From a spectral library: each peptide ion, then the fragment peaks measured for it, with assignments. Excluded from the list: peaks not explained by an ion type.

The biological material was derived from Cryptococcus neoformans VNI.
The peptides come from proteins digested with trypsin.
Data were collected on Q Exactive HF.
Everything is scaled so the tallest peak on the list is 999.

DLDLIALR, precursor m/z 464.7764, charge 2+
- [86.097, 273] [imm. L/I]
- [88.040, 48] [a1]
- [157.134, 77] [internal IA-CO]
- [175.119, 91] [y1]
- [185.128, 29] [internal IA]
- [201.123, 999] [a2]
- [229.118, 302] [b2]
- [271.176, 11] [y2-NH3]
- [288.202, 34] [y2]
- [326.134, 18] [b3-H2O]
- [344.145, 291] [b3]
- [359.240, 242] [y3]
- [413.240, 11] [internal DLIA]
- [429.234, 17] [a4]
- [456.262, 17] [precursor-NH3++]
- [457.229, 49] [b4]
- [472.324, 269] [y4]
- [585.408, 170] [y5]
- [700.434, 344] [y6]
ID confidence: 0.99

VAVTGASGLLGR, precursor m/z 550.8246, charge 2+
- [60.045, 16] [imm. S]
- [72.081, 946] [imm. V]
- [74.061, 24] [imm. T]
- [86.097, 492] [imm. L/I]
- [101.071, 24] [internal GA-CO]
- [129.066, 16] [internal GA]
- [143.118, 294] [a2]
- [159.076, 28] [internal TG]
- [171.112, 999] [b2]
- [173.128, 135] [internal VT-CO]
- [175.119, 50] [y1]
- [183.113, 41] [internal VT-H2O]
- [199.180, 103] [internal LL-CO]
- [201.123, 290] [internal VT]
- [227.175, 53] [internal LL]
- [230.113, 21] [internal TGA]
- [232.140, 93] [y2]
- [240.134, 26] [internal VTG-H2O]
- [254.149, 21] [internal AVT-H2O]
- [258.144, 28] [internal VTG]
- [270.181, 302] [b3]
- [272.160, 67] [internal AVT]
- [329.181, 69] [internal AVTG]
- [343.233, 23] [a4]
- [345.224, 70] [y3]
- [353.217, 70] [b4-H2O]
- [371.228, 182] [b4]
- [400.253, 20] [a5]
- [407.232, 18] [y9-H2O++]
- [416.237, 55] [y9++]
- [428.249, 37] [b5]
- [456.765, 59] [y10-H2O++]
- [458.307, 41] [y4]
- [465.771, 76] [y10++]
- [471.292, 17] [a6]
- [481.277, 20] [b6-H2O]
- [492.284, 28] [y11-H2O++]
- [499.287, 31] [b6]
- [515.329, 174] [y5]
- [541.820, 55] [precursor-H2O++]
- [568.307, 17] [b7-H2O]
- [586.317, 13] [b7]
- [602.361, 209] [y6]
- [673.398, 121] [y7]
- [730.419, 378] [y8]
- [831.466, 243] [y9]
- [930.536, 31] [y10]
ID confidence: 0.99

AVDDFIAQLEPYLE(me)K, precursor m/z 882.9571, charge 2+
- [70.066, 193] [imm. P]
- [72.081, 491] [imm. V]
- [84.081, 130] [imm. K-NH3]
- [86.097, 999] [imm. L/I]
- [120.081, 278] [imm. F]
- [130.086, 192] [y1-NH3]
- [136.076, 135] [imm. Y]
- [143.118, 382] [a2]
- [147.113, 407] [y1]
- [171.112, 289] [b2]
- [272.159, 185] [y2-H2O]
- [290.170, 171] [y2]
- [378.128, 144] [internal DDF]
- [401.166, 288] [b4]
- [403.254, 126] [y3]
- [548.233, 257] [b5]
- [661.318, 200] [b6]
- [663.369, 460] [y5]
- [792.405, 143] [y6]
ID confidence: 0.90